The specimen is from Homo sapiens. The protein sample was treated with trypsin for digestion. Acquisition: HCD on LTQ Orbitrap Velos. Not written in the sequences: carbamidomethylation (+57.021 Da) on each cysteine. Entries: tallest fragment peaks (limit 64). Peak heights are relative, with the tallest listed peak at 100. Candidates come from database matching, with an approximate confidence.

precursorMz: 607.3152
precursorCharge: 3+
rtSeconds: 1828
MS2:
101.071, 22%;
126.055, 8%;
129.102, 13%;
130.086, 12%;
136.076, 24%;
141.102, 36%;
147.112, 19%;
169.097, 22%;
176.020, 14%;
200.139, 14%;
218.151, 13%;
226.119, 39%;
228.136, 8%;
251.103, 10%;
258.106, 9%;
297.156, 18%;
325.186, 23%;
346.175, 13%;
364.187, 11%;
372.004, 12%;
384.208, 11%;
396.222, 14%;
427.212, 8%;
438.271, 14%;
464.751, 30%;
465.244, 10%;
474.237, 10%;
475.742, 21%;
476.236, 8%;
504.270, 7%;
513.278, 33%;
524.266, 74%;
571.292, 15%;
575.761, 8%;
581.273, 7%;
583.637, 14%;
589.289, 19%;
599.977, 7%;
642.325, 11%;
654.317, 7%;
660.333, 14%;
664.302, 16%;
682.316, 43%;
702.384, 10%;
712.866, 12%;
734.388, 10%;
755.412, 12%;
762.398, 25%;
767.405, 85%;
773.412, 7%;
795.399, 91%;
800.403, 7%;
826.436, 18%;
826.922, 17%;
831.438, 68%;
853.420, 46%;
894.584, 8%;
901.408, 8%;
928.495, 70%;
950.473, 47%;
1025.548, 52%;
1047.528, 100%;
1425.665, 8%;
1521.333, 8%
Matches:
#1 APQVYTIPPPKEQMAK and a sodium ion in place of a proton (+21.982 Da), position not fixed by the fragments, high
Observed mass: 1818.924 Da
Ions assigned:
101.071	Q immonium
129.102	y1-H2O
130.086	y1-NH3
136.076	Y immonium
141.102	a2
147.112	y1
169.097	b2
200.139	y2-H2O
218.151	y2
297.156	b3
325.186	internal PQV
346.175	internal VYT-H2O
364.187	internal VYT
396.222	b4
427.212	y7 2+
475.742	y8 2+
524.266	y9 2+
583.637	y15 3+
642.325	b6-H2O
660.333	b6
702.384	internal PQVYTI
712.866	y12 2+
755.412	b7-H2O
762.398	y13 2+
773.412	b7
826.436	y14 2+
853.420	y7
950.473	y8
1047.528	y9